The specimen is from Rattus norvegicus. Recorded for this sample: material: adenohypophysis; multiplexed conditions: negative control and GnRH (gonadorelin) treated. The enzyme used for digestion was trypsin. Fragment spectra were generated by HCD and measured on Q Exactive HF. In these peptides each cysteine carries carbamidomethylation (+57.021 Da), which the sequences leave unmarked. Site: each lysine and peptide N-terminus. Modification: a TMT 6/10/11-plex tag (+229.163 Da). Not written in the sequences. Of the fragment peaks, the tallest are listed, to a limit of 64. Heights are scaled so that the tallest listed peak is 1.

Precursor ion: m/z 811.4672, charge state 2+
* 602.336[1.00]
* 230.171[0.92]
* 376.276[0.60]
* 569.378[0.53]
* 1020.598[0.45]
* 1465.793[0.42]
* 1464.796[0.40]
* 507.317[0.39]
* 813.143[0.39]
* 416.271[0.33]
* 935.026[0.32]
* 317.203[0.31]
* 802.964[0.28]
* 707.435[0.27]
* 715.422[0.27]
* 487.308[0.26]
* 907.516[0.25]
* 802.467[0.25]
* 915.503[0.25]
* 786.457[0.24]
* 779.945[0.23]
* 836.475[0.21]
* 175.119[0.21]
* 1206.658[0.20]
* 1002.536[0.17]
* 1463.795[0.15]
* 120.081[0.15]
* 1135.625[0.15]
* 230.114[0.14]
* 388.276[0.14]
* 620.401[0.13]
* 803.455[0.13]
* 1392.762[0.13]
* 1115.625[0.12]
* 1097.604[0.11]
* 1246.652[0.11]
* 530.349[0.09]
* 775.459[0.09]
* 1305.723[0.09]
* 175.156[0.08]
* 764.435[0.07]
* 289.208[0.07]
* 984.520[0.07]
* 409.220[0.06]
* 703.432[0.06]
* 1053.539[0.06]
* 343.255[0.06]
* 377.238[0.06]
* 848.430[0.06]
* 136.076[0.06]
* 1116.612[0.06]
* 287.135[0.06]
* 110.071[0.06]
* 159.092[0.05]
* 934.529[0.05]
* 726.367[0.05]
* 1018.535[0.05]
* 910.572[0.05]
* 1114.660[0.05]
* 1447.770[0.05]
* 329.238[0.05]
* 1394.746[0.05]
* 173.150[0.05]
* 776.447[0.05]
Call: SVADLAESIMK
Confidence in the match: 0.99
Lower-ranked matches: -
Formula: C65[13C]8H126N14[15N]2O22S
Error: +2.2 ppm
Intensity explained: 62%
Backbone bonds with an ion: 10 of 10
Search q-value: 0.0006
Observed mass: 1620.920 Da
Peptide ends: one end was not made by the enzyme
Peaks accounted for: 230.171: intact tag, 289.208: a1, 317.203: b1, 376.276: y1, 388.276: a2, 416.271: b2, 487.308: b3, 507.317: y2, 602.336: b4, 620.401: y3, 707.435: y4, 715.422: b5, 786.457: b6, 802.467: p-H2O²⁺, 802.964: p-H2O²⁺ 13C, 836.475: y5, 907.516: y6, 915.503: b7, 984.520: b8-H2O, 1002.536: b8, 1020.598: y7, 1097.604: b9-H2O, 1115.625: b9, 1135.625: y8, 1206.658: y9, 1246.652: b10, 1305.723: y10